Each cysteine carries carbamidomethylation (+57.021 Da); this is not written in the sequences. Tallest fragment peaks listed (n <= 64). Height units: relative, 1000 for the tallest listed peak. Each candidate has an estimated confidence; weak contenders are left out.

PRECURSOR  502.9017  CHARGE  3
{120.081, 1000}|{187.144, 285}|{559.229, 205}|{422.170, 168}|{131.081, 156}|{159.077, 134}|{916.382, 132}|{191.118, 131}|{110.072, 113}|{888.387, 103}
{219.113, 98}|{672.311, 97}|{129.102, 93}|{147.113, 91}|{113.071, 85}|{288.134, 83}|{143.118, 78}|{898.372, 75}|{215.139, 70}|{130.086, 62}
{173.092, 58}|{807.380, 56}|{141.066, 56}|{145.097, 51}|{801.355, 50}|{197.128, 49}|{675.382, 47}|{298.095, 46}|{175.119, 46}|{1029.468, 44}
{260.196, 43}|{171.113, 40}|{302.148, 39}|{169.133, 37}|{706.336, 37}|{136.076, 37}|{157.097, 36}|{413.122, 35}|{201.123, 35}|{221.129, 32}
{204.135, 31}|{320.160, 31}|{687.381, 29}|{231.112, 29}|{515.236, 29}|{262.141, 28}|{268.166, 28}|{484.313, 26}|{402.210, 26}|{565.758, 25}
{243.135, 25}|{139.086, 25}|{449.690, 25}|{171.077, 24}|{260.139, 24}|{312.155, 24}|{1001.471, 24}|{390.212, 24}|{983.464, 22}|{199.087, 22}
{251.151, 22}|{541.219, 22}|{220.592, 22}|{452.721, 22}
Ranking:
1. GTFAQ[+0.9840]LSELHCDK, 98%
Modifications: deamidation on Q5; Chemical formula: C64H99N17O23S; Calculated mass: 1505.6820 Da; Bond coverage: 10 of 12; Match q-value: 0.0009
Fragment matches:
{120.081, 1000} imm F|{187.144, 285} none|{559.229, 205} y4|{422.170, 168} y3|{131.081, 156} a2|{159.077, 134} b2|{916.382, 132} none|{191.118, 131} int FA-CO|{110.072, 113} imm H|{888.387, 103} y7
{219.113, 98} int FA|{672.311, 97} y5|{129.102, 93} y1-H2O|{147.113, 91} y1|{113.071, 85} none|{288.134, 83} b3-H2O|{143.118, 78} none|{898.372, 75} none|{215.139, 70} int Q[+0.9840]L-CO|{130.086, 62} y1-NH3
{173.092, 58} none|{807.380, 56} none|{141.066, 56} b2-H2O|{145.097, 51} none|{801.355, 50} y6|{197.128, 49} none|{675.382, 47} none|{298.095, 46} int HC|{175.119, 46} none|{1029.468, 44} none
{260.196, 43} none|{171.113, 40} none|{302.148, 39} int TFA-H2O|{169.133, 37} none|{706.336, 37} b7|{136.076, 37} none|{157.097, 36} none|{413.122, 35} int HCD|{201.123, 35} int LS|{221.129, 32} none
{204.135, 31} none|{320.160, 31} int TFA|{687.381, 29} none|{231.112, 29} none|{515.236, 29} none|{262.141, 28} y2|{268.166, 28} none|{484.313, 26} none|{402.210, 26} none|{565.758, 25} y9^2
{243.135, 25} int Q[+0.9840]L|{139.086, 25} none|{449.690, 25} none|{171.077, 24} none|{260.139, 24} none|{312.155, 24} none|{1001.471, 24} y8|{390.212, 24} none|{983.464, 22} y8-H2O|{199.087, 22} none
{251.151, 22} int LH|{541.219, 22} y4-H2O|{220.592, 22} none|{452.721, 22} none

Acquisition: Digested with trypsin. Instrument = Q Exactive HF; fragmentation = HCD.